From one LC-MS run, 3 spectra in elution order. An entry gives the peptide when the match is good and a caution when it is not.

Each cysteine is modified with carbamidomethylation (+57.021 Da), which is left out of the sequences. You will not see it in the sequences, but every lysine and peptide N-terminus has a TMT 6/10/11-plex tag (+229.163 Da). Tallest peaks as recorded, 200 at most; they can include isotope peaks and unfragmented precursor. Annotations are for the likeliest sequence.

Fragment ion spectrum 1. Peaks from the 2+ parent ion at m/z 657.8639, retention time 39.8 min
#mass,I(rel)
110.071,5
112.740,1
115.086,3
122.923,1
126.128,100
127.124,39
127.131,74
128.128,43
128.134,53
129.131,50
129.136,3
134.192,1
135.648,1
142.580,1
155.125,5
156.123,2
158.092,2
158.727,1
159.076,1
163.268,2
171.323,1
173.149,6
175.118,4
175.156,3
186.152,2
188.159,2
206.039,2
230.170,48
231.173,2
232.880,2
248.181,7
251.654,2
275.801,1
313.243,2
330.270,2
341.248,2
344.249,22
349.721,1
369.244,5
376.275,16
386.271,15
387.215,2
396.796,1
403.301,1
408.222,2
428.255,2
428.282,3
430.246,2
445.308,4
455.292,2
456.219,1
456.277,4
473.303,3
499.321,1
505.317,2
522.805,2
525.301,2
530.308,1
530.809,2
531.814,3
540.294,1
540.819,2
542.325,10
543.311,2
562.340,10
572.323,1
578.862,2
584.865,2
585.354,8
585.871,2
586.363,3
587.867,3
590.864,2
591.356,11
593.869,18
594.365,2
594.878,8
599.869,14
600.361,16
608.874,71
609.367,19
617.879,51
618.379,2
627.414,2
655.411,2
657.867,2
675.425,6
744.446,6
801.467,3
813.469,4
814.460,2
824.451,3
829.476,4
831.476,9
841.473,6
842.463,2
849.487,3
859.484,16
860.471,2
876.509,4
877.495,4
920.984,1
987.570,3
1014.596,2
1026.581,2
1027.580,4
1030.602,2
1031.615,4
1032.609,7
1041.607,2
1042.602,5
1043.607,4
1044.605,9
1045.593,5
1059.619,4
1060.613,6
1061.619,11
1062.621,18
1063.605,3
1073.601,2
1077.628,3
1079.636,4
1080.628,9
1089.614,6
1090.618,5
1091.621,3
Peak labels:
126.128: tag reporter
127.124: tag reporter
127.131: tag reporter
128.128: tag reporter
128.134: tag reporter
129.131: tag reporter
129.136: tag reporter
230.170: whole tag
231.173: whole tag 13C
376.275: y1+
386.271: b1+
445.308: a2+
455.292: b2-H2O+
456.277: b2-NH3+
473.303: b2+
505.317: y2+
542.325: b3-H3PO4+
562.340: y3+
608.874: precursor-H3PO4++
655.411: b4-H3PO4+
675.425: y4+
744.446: y5-H3PO4+
831.476: y6-H3PO4+
841.473: b6-H3PO4+
Possible identities:
  RSS(+79.97)LGEK (99%)
Molecular formula: C47[13C]8H98N13[15N]2O19P

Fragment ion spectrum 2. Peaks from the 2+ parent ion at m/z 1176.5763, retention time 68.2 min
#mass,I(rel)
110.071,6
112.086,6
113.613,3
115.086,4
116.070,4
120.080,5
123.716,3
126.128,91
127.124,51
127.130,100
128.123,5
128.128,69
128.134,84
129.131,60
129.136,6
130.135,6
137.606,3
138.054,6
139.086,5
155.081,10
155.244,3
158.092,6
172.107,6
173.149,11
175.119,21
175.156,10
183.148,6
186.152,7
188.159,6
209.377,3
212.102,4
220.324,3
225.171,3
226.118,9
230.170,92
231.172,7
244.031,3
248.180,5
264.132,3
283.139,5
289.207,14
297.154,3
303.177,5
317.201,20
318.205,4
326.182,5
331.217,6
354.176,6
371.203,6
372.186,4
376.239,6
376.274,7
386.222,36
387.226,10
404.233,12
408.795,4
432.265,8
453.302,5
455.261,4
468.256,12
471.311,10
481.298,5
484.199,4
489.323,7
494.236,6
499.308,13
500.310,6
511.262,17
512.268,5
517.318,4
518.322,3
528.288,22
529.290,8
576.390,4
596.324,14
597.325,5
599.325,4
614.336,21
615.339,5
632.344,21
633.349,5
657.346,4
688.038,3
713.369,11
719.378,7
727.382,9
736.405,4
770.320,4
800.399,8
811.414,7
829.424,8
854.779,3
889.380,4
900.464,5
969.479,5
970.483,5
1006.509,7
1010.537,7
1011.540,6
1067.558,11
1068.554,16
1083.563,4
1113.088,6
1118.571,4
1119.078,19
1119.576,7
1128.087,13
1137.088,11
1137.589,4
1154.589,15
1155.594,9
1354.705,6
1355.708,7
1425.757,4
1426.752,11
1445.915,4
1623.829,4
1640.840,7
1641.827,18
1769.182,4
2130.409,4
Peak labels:
112.086: R-NH3 immonium
126.128: tag reporter
127.124: tag reporter
127.130: tag reporter
128.123: tag reporter
128.128: tag reporter
128.134: tag reporter
129.131: tag reporter
129.136: tag reporter
130.135: tag reporter
158.092: y1-NH3+
175.119: y1+
226.118: int GAP
230.170: whole tag
231.172: whole tag 13C
283.139: int GGAP
289.207: a1+
297.154: int APGA
303.177: y3+
317.201: b1+
318.205: b1+ 13C
354.176: int PGAGA
376.239: a2+
386.222: b2-H2O+
387.226: b2-H2O+ 13C
404.233: b2+
489.323: a3+
499.308: b3-H2O+
500.310: b3-H2O+ 13C
511.262: y6-NH3+
512.268: y6-NH3+ 13C
517.318: b3+
528.288: y6+
529.290: y6+ 13C
599.325: y7+
614.336: b4-H2O+
615.339: b4-H2O+ 13C
632.344: b4+
633.349: b4+ 13C
713.369: y9+
800.399: y10+
829.424: b6-H3PO4+
900.464: b7-H3PO4+
969.479: y22-H3PO4++
1010.537: y12+
1011.540: y12+ 13C
1067.558: y13+
1154.589: y14+
1155.594: y14+ 13C
1354.705: y16+
1355.708: y16+ 13C
Possible identities:
  SSIDS(+79.97)QASLSGPLSGGAPGAGAR (80%)
  SS(+79.97)IDSQASLSGPLSGGAPGAGAR (15%)
Localization is not certain.

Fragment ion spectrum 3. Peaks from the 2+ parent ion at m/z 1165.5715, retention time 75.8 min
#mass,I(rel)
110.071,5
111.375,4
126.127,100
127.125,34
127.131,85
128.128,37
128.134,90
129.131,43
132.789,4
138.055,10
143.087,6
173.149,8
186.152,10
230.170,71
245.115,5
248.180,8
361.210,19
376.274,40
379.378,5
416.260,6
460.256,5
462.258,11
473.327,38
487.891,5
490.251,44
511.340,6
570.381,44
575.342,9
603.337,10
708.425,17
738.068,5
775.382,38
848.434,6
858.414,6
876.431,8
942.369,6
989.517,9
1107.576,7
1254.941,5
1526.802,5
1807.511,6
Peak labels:
126.127: tag reporter
127.125: tag reporter
127.131: tag reporter
128.128: tag reporter
128.134: tag reporter
129.131: tag reporter
230.170: whole tag
361.210: b1+
376.274: y1+
462.258: a2+
473.327: y2+
490.251: b2+
570.381: y3+
575.342: a3+
603.337: b3+
775.382: b5+
848.434: a6+
858.414: b6-H2O+
876.431: b6+
989.517: b7+
Possible identities:
  MEIGDTLSTAEESS(+79.97)PPK (70%)
  MEIGDTLSTAEES(+79.97)SPPK (15%)
  MEIGDTLST(+79.97)AEESSPPK (5%)
  MEIGDTLS(+79.97)TAEESSPPK (5%)
Localization is not certain.

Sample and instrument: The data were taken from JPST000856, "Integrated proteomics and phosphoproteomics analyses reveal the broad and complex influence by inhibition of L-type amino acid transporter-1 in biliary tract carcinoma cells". Species of origin: Homo sapiens. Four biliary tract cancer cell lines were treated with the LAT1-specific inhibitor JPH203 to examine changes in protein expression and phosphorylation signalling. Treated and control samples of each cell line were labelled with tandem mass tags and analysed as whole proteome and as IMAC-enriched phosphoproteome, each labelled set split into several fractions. Recorded for this sample: strain: HuCCT1; material: biliary tract cancer cells; extract: IMAC phosphopeptide enrichment. Digested with trypsin. The spectra were recorded on Q Exactive.